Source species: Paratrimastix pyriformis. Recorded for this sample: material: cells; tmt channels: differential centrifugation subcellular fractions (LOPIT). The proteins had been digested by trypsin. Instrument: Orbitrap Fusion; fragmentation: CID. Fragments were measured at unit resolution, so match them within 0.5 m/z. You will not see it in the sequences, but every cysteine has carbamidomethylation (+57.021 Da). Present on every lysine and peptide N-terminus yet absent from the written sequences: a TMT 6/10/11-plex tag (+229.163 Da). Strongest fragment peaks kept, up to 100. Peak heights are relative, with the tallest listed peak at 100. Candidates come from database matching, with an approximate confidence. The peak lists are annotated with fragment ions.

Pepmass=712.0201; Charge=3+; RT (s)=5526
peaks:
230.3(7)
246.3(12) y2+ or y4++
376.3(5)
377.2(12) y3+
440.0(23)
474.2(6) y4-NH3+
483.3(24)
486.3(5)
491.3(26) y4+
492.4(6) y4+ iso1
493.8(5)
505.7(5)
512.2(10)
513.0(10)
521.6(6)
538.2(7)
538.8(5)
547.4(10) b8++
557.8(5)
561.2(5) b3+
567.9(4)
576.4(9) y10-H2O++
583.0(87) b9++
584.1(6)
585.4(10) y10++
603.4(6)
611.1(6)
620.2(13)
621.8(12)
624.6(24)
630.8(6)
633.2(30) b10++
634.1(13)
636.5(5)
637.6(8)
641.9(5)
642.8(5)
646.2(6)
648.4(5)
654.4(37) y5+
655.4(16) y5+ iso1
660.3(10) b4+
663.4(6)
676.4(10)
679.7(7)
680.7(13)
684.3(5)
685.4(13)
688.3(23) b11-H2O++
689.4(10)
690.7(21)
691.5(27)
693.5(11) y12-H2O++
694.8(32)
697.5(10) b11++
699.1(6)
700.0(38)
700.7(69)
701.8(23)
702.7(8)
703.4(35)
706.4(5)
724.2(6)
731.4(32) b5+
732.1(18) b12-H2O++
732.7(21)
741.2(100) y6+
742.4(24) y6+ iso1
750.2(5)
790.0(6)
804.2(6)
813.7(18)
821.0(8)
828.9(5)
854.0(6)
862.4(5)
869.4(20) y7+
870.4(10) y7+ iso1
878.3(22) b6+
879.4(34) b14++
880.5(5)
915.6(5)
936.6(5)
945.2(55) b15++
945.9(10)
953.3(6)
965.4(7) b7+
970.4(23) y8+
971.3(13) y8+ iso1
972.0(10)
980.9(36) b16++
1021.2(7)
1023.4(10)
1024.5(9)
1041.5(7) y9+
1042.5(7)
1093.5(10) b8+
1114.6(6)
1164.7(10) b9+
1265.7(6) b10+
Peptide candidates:
* TTEVAFSQATQSYNMAR: 99%
Mass error: +1.0 ppm